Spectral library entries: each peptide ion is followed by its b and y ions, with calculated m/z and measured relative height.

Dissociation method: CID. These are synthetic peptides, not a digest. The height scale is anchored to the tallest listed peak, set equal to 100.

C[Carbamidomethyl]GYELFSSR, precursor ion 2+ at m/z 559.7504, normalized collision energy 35
m/z 175.119, abundance 4.5, ann y1; m/z 218.059, abundance 13.1, ann b2; m/z 262.151, abundance 10.0, ann y2; m/z 305.171, abundance 0.7, ann y5^2+; m/z 349.183, abundance 53.7, ann y3; m/z 369.693, abundance 0.6, ann y6^2+; m/z 381.123, abundance 63.1, ann b3; m/z 451.224, abundance 3.5, ann y7^2+; m/z 479.735, abundance 1.5, ann y8^2+; m/z 496.251, abundance 100.0, ann y4;
m/z 510.165, abundance 35.3, ann b4; m/z 609.336, abundance 72.1, ann y5; m/z 623.249, abundance 25.3, ann b5; m/z 738.378, abundance 91.9, ann y6; m/z 770.318, abundance 15.2, ann b6; m/z 857.350, abundance 4.8, ann b7; m/z 901.441, abundance 36.2, ann y7; m/z 944.382, abundance 2.0, ann b8; m/z 958.463, abundance 8.0, ann y8

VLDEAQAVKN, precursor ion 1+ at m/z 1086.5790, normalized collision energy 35
m/z 328.187, abundance 1.2, ann b3; m/z 431.261, abundance 7.3, ann y4; m/z 457.229, abundance 2.1, ann b4; m/z 528.266, abundance 8.6, ann b5; m/z 559.320, abundance 5.6, ann y5; m/z 630.357, abundance 14.3, ann y6; m/z 656.325, abundance 12.4, ann b6; m/z 727.362, abundance 61.0, ann b7; m/z 759.400, abundance 31.4, ann y7; m/z 826.430, abundance 100.0, ann b8;
m/z 874.427, abundance 9.3, ann y8; m/z 954.525, abundance 25.6, ann b9; m/z 987.511, abundance 4.1, ann y9

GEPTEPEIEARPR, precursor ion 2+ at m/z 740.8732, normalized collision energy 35
m/z 272.172, abundance 2.3, ann y2; m/z 284.124, abundance 0.5, ann b3; m/z 371.222, abundance 1.9, ann y6^2+; m/z 385.172, abundance 0.6, ann b4; m/z 428.273, abundance 0.5, ann y3; m/z 435.743, abundance 0.3, ann y7^2+; m/z 484.270, abundance 31.2, ann y8^2+; m/z 499.310, abundance 12.1, ann y4; m/z 514.214, abundance 2.0, ann b5; m/z 548.791, abundance 2.0, ann y9^2+;
m/z 599.315, abundance 0.8, ann y10^2+; m/z 605.291, abundance 0.1, ann b11^2+; m/z 611.267, abundance 2.0, ann b6; m/z 628.353, abundance 2.0, ann y5; m/z 647.841, abundance 100.0, ann y11^2+; m/z 712.362, abundance 0.6, ann y12^2+; m/z 741.437, abundance 0.1, ann y6; m/z 853.394, abundance 1.2, ann b8; m/z 870.479, abundance 0.7, ann y7; m/z 967.532, abundance 14.0, ann y8;
m/z 982.436, abundance 3.4, ann b9; m/z 1053.474, abundance 0.2, ann b10; m/z 1096.575, abundance 0.8, ann y9; m/z 1197.622, abundance 0.9, ann y10; m/z 1209.575, abundance 2.8, ann b11; m/z 1294.675, abundance 0.4, ann y11; m/z 1306.627, abundance 0.6, ann b12

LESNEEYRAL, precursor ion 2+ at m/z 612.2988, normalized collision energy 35
m/z 203.139, abundance 5.2, ann y2; m/z 243.134, abundance 30.3, ann b2; m/z 326.177, abundance 0.1, ann y5^2+; m/z 330.166, abundance 5.3, ann b3; m/z 359.240, abundance 34.9, ann y3; m/z 390.698, abundance 0.6, ann y6^2+; m/z 444.209, abundance 4.0, ann b4; m/z 491.235, abundance 10.4, ann y8^2+; m/z 511.233, abundance 17.3, ann b8^2+; m/z 522.303, abundance 38.8, ann y4;
m/z 546.751, abundance 44.3, ann b9^2+; m/z 555.757, abundance 13.5, ann y9^2+; m/z 573.251, abundance 12.3, ann b5; m/z 651.346, abundance 39.5, ann y5; m/z 702.294, abundance 7.9, ann b6; m/z 780.389, abundance 17.7, ann y6; m/z 865.357, abundance 7.0, ann b7; m/z 894.432, abundance 13.5, ann y7; m/z 981.464, abundance 100.0, ann y8; m/z 1021.458, abundance 14.0, ann b8;
m/z 1092.496, abundance 3.9, ann b9; m/z 1110.506, abundance 4.0, ann y9

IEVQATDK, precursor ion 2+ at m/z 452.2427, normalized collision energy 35
m/z 147.113, abundance 0.9, ann y1; m/z 243.134, abundance 42.5, ann b2; m/z 262.140, abundance 3.4, ann y2; m/z 281.645, abundance 0.1, ann y5^2+; m/z 331.179, abundance 2.8, ann y6^2+; m/z 342.202, abundance 6.7, ann b3; m/z 363.187, abundance 3.6, ann y3; m/z 395.701, abundance 1.4, ann y7^2+; m/z 434.225, abundance 21.6, ann y4; m/z 470.261, abundance 1.9, ann b4;
m/z 541.298, abundance 2.0, ann b5; m/z 562.283, abundance 16.1, ann y5; m/z 642.346, abundance 1.1, ann b6; m/z 661.352, abundance 100.0, ann y6; m/z 757.373, abundance 2.1, ann b7; m/z 790.394, abundance 12.1, ann y7

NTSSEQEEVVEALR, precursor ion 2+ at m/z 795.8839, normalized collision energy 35
m/z 216.098, abundance 0.1, ann b2; m/z 288.203, abundance 10.7, ann y2; m/z 303.130, abundance 2.0, ann b3; m/z 359.240, abundance 35.4, ann y3; m/z 390.162, abundance 1.5, ann b4; m/z 488.283, abundance 100.0, ann y4; m/z 519.205, abundance 6.1, ann b5; m/z 536.785, abundance 3.4, ann y9^2+; m/z 587.351, abundance 99.4, ann y5; m/z 601.307, abundance 3.6, ann y10^2+;
m/z 644.823, abundance 3.2, ann y11^2+; m/z 647.263, abundance 10.8, ann b6; m/z 686.420, abundance 44.1, ann y6; m/z 688.339, abundance 33.0, ann y12^2+; m/z 738.862, abundance 17.2, ann y13^2+; m/z 776.306, abundance 14.9, ann b7; m/z 815.462, abundance 52.4, ann y7; m/z 905.348, abundance 11.5, ann b8; m/z 944.505, abundance 62.7, ann y8; m/z 1004.417, abundance 26.8, ann b9;
m/z 1072.563, abundance 62.8, ann y9; m/z 1103.485, abundance 38.9, ann b10; m/z 1201.606, abundance 34.2, ann y10; m/z 1232.528, abundance 22.7, ann b11; m/z 1288.638, abundance 48.4, ann y11; m/z 1303.565, abundance 13.1, ann b12; m/z 1375.670, abundance 55.2, ann y12; m/z 1416.649, abundance 18.5, ann b13

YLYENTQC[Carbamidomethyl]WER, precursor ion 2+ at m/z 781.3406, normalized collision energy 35
m/z 277.155, abundance 14.1, ann b2; m/z 304.162, abundance 7.8, ann y2; m/z 389.669, abundance 0.5, ann y5^2+; m/z 440.193, abundance 11.8, ann y6^2+; m/z 440.218, abundance 11.8, ann b3; m/z 490.241, abundance 20.8, ann y3; m/z 497.214, abundance 1.4, ann y7^2+; m/z 561.735, abundance 1.4, ann y8^2+; m/z 569.261, abundance 12.1, ann b4; m/z 643.267, abundance 100.0, ann y9^2+;
m/z 650.271, abundance 51.3, ann y4; m/z 683.304, abundance 10.2, ann b5; m/z 699.809, abundance 8.6, ann y10^2+; m/z 778.330, abundance 0.1, ann y5; m/z 784.351, abundance 0.4, ann b6; m/z 879.378, abundance 30.0, ann y6; m/z 912.410, abundance 10.5, ann b7; m/z 993.421, abundance 60.6, ann y7; m/z 1072.440, abundance 5.7, ann b8; m/z 1122.463, abundance 51.9, ann y8;
m/z 1258.520, abundance 5.1, ann b9; m/z 1285.527, abundance 51.6, ann y9; m/z 1387.562, abundance 10.0, ann b10; m/z 1398.611, abundance 0.8, ann y10

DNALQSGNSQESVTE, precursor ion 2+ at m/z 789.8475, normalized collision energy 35
m/z 230.077, abundance 4.9, ann b2; m/z 249.108, abundance 31.4, ann y2; m/z 301.114, abundance 20.6, ann b3; m/z 348.177, abundance 2.6, ann y3; m/z 414.198, abundance 27.0, ann b4; m/z 435.209, abundance 10.0, ann y4; m/z 542.257, abundance 35.8, ann b5; m/z 564.251, abundance 8.8, ann y5; m/z 629.289, abundance 15.0, ann b6; m/z 686.310, abundance 4.0, ann b7;
m/z 692.310, abundance 8.0, ann y6; m/z 779.342, abundance 9.3, ann y7; m/z 800.353, abundance 3.5, ann b8; m/z 887.385, abundance 6.9, ann b9; m/z 893.385, abundance 5.9, ann y8; m/z 950.406, abundance 24.9, ann y9; m/z 1015.444, abundance 10.1, ann b10; m/z 1037.438, abundance 100.0, ann y10; m/z 1144.487, abundance 22.4, ann b11; m/z 1165.497, abundance 30.7, ann y11;
m/z 1231.519, abundance 6.5, ann b12; m/z 1278.581, abundance 7.4, ann y12; m/z 1330.587, abundance 77.9, ann b13; m/z 1431.635, abundance 3.3, ann b14

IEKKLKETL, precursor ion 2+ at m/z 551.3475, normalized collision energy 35
m/z 233.150, abundance 10.5, ann y2; m/z 243.134, abundance 15.7, ann b2; m/z 250.166, abundance 0.1, ann b4^2+; m/z 302.189, abundance 0.1, ann y5^2+; m/z 362.192, abundance 2.7, ann y3; m/z 366.237, abundance 1.0, ann y6^2+; m/z 371.229, abundance 10.1, ann b3; m/z 430.284, abundance 100.0, ann y7^2+; m/z 435.276, abundance 5.5, ann b7^2+; m/z 485.800, abundance 87.9, ann b8^2+;
m/z 490.287, abundance 17.8, ann y4; m/z 494.806, abundance 55.0, ann y8^2+; m/z 499.324, abundance 11.0, ann b4; m/z 603.371, abundance 23.9, ann y5; m/z 612.408, abundance 14.6, ann b5; m/z 731.466, abundance 45.5, ann y6; m/z 740.503, abundance 11.2, ann b6; m/z 859.561, abundance 46.6, ann y7; m/z 869.545, abundance 10.1, ann b7; m/z 970.593, abundance 3.1, ann b8;
m/z 988.604, abundance 6.4, ann y8

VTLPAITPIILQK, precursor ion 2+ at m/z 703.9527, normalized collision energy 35
m/z 201.123, abundance 0.2, ann b2; m/z 275.171, abundance 0.5, ann y2; m/z 314.207, abundance 0.7, ann b3; m/z 356.242, abundance 0.1, ann y6^2+; m/z 388.255, abundance 1.8, ann y3; m/z 411.260, abundance 0.4, ann b4; m/z 463.308, abundance 0.1, ann y8^2+; m/z 482.297, abundance 1.9, ann b5; m/z 498.826, abundance 0.1, ann y9^2+; m/z 501.340, abundance 1.1, ann y4;
m/z 547.353, abundance 100.0, ann y10^2+; m/z 595.381, abundance 6.6, ann b6; m/z 603.895, abundance 36.3, ann y11^2+; m/z 614.424, abundance 0.2, ann y5; m/z 654.419, abundance 0.4, ann y12^2+; m/z 696.429, abundance 0.7, ann b7; m/z 711.476, abundance 10.4, ann y6; m/z 793.482, abundance 0.1, ann b8; m/z 812.524, abundance 19.1, ann y7; m/z 906.566, abundance 0.7, ann b9;
m/z 925.608, abundance 7.1, ann y8; m/z 996.645, abundance 2.9, ann y9; m/z 1019.650, abundance 1.5, ann b10; m/z 1093.698, abundance 35.4, ann y10; m/z 1132.734, abundance 0.8, ann b11; m/z 1206.782, abundance 1.1, ann y11; m/z 1260.793, abundance 1.2, ann b12; m/z 1307.830, abundance 0.1, ann y12

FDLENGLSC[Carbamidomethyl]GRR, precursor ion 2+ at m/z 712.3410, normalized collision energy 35
m/z 263.103, abundance 0.8, ann b2; m/z 331.220, abundance 1.5, ann y2; m/z 376.187, abundance 31.0, ann b3; m/z 388.242, abundance 0.4, ann y3; m/z 403.208, abundance 0.1, ann y7^2+; m/z 460.230, abundance 0.6, ann y8^2+; m/z 505.229, abundance 100.0, ann b4; m/z 548.272, abundance 1.9, ann y4; m/z 581.293, abundance 6.2, ann y10^2+; m/z 619.272, abundance 3.3, ann b5;
m/z 625.285, abundance 3.9, ann b11^2+; m/z 676.294, abundance 9.8, ann b6; m/z 748.388, abundance 0.4, ann y6; m/z 789.378, abundance 1.5, ann b7; m/z 805.410, abundance 0.5, ann y7; m/z 876.410, abundance 0.1, ann b8; m/z 919.453, abundance 12.7, ann y8; m/z 1036.440, abundance 0.9, ann b9; m/z 1048.495, abundance 8.5, ann y9; m/z 1093.462, abundance 0.4, ann b10;
m/z 1161.579, abundance 0.2, ann y10; m/z 1276.606, abundance 2.1, ann y11

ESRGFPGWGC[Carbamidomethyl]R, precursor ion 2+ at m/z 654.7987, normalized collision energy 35
m/z 217.082, abundance 0.1, ann b2; m/z 289.140, abundance 0.1, ann b5^2+; m/z 318.140, abundance 1.0, ann y5^2+; m/z 335.150, abundance 0.5, ann y2; m/z 366.177, abundance 1.3, ann b7^2+; m/z 366.666, abundance 1.3, ann y6^2+; m/z 373.183, abundance 2.9, ann b3; m/z 392.171, abundance 3.2, ann y3; m/z 430.204, abundance 1.3, ann b4; m/z 440.200, abundance 0.8, ann y7^2+;
m/z 459.217, abundance 0.6, ann b8^2+; m/z 468.711, abundance 0.3, ann y8^2+; m/z 487.728, abundance 0.5, ann b9^2+; m/z 546.761, abundance 3.1, ann y9^2+; m/z 567.743, abundance 0.8, ann b10^2+; m/z 577.273, abundance 8.2, ann b5; m/z 578.250, abundance 4.3, ann y4; m/z 590.277, abundance 100.0, ann y10^2+; m/z 635.272, abundance 3.2, ann y5; m/z 674.326, abundance 0.8, ann b6;
m/z 731.347, abundance 2.2, ann b7; m/z 732.325, abundance 27.1, ann y6; m/z 879.393, abundance 2.4, ann y7; m/z 917.426, abundance 3.9, ann b8; m/z 936.414, abundance 12.6, ann y8; m/z 974.448, abundance 2.2, ann b9; m/z 1092.516, abundance 0.1, ann y9; m/z 1134.479, abundance 3.2, ann b10; m/z 1179.548, abundance 0.3, ann y10